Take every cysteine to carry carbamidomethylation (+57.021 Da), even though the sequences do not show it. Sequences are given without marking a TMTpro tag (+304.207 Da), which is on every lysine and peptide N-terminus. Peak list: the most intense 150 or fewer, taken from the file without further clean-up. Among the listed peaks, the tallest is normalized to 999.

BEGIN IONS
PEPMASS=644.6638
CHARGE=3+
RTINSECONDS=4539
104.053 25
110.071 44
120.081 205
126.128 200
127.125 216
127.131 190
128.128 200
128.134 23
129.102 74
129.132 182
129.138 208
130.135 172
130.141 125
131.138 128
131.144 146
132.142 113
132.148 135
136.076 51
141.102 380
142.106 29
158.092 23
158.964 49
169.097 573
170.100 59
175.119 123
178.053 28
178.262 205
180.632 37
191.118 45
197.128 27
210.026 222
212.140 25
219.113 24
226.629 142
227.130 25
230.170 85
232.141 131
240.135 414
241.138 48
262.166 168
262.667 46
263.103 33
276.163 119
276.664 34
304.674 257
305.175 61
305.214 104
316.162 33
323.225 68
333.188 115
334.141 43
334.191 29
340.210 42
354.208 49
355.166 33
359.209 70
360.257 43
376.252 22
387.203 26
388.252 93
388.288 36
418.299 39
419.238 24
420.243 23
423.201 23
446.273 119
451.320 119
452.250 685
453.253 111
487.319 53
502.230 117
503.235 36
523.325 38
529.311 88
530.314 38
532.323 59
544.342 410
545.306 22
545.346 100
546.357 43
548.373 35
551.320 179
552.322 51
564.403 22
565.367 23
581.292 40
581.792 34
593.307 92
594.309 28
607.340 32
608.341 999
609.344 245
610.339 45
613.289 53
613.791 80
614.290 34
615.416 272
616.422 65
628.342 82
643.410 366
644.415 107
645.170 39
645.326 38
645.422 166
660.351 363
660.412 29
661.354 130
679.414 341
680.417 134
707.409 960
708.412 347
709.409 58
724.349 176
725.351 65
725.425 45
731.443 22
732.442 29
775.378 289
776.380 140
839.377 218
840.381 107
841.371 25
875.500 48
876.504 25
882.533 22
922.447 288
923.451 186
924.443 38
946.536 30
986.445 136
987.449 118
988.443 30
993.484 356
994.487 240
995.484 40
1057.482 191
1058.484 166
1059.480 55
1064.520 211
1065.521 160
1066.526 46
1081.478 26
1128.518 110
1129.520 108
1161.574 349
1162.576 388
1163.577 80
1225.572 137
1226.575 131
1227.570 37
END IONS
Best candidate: M[+15.9949]VGVPAAFDMM[+15.9949]LTGR (confidence 95%)
Elemental formula: C77[13C]7H139N19[15N]2O24S3 | Monoisotopic mass: 1930.9640 Da | Explained intensity: 75% | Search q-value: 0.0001 | Source protein: Trifunctional enzyme subunit alpha, mitochondrial (Hadha, Q8BMS1) | Residues: 191-205 | Protein's organism: Mus musculus | Stretches of unproven order: none
Fragment assignments:
mz,ion
104.053,imm. M
120.081,imm. F
126.128,reporter
127.125,reporter
127.131,reporter
128.128,reporter
128.134,reporter
129.132,reporter
129.138,reporter
130.135,reporter
130.141,reporter
131.138,reporter
131.144,reporter
132.142,reporter
132.148,reporter
158.092,y1-NH3
175.119,y1
232.141,y2
240.135,int. PAA
241.138,int. PAA+i
305.214,tag ion
316.162,y3-NH3
333.188,y3
334.141,int. AFD
334.191,y3+i
387.203,int. PAAF
446.273,y4
452.250,b1
453.253,b1+i
487.319,b2-CH4SO
502.230,int. PAAFD
503.235,int. PAAFD+i
523.325,a2
529.311,y5-CH4SO
530.314,y5-CH4SO+i
544.342,b3-CH4SO
545.346,b3-CH4SO+i
551.320,b2
552.322,b2+i
581.292,y11-CH4SO(2+)
581.792,y11-CH4SO(2+)+i
593.307,y5
594.309,y5+i
608.341,b3
609.344,b3+i
613.289,y11(2+)
643.410,b4-CH4SO
644.415,b4-CH4SO+i
660.351,y6-CH4SO
661.354,y6-CH4SO+i
679.414,a4
680.417,a4+i
707.409,b4
708.412,b4+i
724.349,y6
725.351,y6+i
775.378,y7-CH4SO
776.380,y7-CH4SO+i
839.377,y7
840.381,y7+i
875.500,b6
876.504,b6+i
882.533,b7-CH4SO
922.447,y8-CH4SO
923.451,y8-CH4SO+i
946.536,b7
986.445,y8
987.449,y8+i
993.484,y9-CH4SO
994.487,y9-CH4SO+i
995.484,y9-CH4SO+2i
1057.482,y9
1058.484,y9+i
1059.480,y9+2i
1064.520,y10-CH4SO
1065.521,y10-CH4SO+i
1066.526,y10-CH4SO+2i
1128.518,y10
1129.520,y10+i
1161.574,y11-CH4SO
1162.576,y11-CH4SO+i
1163.577,y11-CH4SO+2i
1225.572,y11
1226.575,y11+i
1227.570,y11+2i

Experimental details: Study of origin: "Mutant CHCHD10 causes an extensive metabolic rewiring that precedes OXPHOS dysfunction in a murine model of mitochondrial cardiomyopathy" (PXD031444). The sample analysed here came from Mus musculus. Experimental condition: material: heart. The peptides result from digestion with trypsin. MS/MS on Orbitrap Fusion Lumos, fragmentation by HCD.